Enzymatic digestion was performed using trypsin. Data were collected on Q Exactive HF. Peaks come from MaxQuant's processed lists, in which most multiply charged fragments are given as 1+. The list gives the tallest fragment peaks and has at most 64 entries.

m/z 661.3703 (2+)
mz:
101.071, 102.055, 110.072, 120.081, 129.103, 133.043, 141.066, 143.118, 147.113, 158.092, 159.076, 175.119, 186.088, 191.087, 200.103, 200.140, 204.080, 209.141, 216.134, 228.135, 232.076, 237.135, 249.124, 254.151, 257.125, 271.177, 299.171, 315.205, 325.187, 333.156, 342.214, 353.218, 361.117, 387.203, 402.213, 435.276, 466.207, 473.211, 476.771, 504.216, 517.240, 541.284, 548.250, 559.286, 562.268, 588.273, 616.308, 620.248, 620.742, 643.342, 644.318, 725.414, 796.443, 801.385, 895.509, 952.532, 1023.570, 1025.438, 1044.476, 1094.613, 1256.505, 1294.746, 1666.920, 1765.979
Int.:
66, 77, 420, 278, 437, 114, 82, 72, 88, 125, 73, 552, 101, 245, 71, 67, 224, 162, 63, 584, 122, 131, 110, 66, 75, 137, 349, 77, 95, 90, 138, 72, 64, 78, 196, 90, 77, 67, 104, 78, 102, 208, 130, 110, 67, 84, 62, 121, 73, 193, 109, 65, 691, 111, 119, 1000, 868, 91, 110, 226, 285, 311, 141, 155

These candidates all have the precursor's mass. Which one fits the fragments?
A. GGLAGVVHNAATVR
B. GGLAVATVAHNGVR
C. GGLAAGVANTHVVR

Candidate C. Match counts for b and y ions: 5 for A, 5 for B and 9 for C.

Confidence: 99%
Peak annotations: imm(H) (110.072) | y1-NH3 (158.092) | y1 (175.119) | internal-AN (186.088) | internal-AAG (200.103) | a3 (200.140) | internal-HV-CO (209.141) | b3 (228.135) | internal-HV (237.135) | a4 (271.177) | b4 (299.171) | y9²⁺ (476.771) | y7 (796.443) | y8 (895.509) | y9 (952.532) | y10 (1023.570) | y11 (1094.613)